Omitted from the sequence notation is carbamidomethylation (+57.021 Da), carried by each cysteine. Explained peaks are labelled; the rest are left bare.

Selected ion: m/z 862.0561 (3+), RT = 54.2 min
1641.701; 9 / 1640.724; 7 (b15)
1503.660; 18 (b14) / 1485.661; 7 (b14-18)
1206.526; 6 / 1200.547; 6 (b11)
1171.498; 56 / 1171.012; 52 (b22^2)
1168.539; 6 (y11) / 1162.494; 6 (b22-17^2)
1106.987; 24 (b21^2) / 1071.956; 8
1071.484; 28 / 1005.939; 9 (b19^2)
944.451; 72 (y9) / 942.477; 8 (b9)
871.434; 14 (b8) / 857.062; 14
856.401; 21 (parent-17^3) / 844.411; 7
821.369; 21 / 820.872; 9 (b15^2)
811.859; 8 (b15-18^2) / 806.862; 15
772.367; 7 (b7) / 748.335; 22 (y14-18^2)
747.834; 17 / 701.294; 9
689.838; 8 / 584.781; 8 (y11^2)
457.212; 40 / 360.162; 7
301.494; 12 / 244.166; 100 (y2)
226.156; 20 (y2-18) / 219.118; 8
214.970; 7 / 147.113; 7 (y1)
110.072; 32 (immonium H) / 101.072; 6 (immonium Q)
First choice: RATGEEQVAEESESHPSEGMAQPK 0.90
Modifications: none
Formula: C104H166N32O43S
Calculated monoisotopic mass: 2583.1507 Da
Explained intensity: 63%
Bonds covered: 11 of 23
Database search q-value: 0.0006
Protein: Erythrocyte membrane protein band 4.1 like 2 (EPB41L2, A0A8V0XPT4)
Protein positions: 102-125
Organism: Gallus gallus
Measured neutral mass: 2583.146 Da

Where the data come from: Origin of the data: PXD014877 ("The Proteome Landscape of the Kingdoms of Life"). Experimental condition: organism: Gallus gallus; fraction: high-pH fraction 7. Digestion was done with trypsin. Tandem mass spectra were obtained on Q Exactive by means of HCD fragmentation.